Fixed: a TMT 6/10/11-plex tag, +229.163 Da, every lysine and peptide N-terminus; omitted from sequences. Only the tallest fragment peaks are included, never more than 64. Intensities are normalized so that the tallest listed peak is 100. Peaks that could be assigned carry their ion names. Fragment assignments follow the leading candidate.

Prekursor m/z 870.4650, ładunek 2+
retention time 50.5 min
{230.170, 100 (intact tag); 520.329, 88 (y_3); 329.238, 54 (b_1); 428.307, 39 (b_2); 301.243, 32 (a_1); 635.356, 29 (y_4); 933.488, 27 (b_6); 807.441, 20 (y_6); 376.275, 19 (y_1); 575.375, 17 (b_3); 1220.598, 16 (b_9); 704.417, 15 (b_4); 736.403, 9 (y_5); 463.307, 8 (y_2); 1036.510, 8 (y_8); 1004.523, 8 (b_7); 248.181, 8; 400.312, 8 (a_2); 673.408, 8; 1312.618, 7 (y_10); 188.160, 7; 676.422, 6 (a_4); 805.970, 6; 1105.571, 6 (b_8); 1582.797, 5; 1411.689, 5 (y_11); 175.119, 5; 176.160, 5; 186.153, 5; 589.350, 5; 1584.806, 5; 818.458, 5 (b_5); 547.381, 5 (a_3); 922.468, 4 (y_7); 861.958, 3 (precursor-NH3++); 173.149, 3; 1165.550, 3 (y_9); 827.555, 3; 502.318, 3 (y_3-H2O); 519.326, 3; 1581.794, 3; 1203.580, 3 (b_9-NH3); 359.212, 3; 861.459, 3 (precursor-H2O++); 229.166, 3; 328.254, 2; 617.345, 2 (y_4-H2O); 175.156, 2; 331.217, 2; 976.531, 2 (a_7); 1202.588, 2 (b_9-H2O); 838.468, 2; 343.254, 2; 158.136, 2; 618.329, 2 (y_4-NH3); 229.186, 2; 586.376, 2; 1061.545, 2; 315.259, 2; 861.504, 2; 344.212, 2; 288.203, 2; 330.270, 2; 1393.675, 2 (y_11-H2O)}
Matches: {"VVFENDATDGSK": "99%"}
Molecular formula: C70[13C]8H124N16[15N]2O26
Observed mass: 1738.915 Da
Residues the ladder does not order: none

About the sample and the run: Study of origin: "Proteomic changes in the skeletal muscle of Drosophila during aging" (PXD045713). Sample: Drosophila melanogaster. The sample: run type: fraction series; strain: w1118; material: thorax (skeletal muscle), male; mixed conditions: age 1 week and 8 weeks; fraction: 14. Digestion: trypsin. Measured on Orbitrap Fusion (HCD).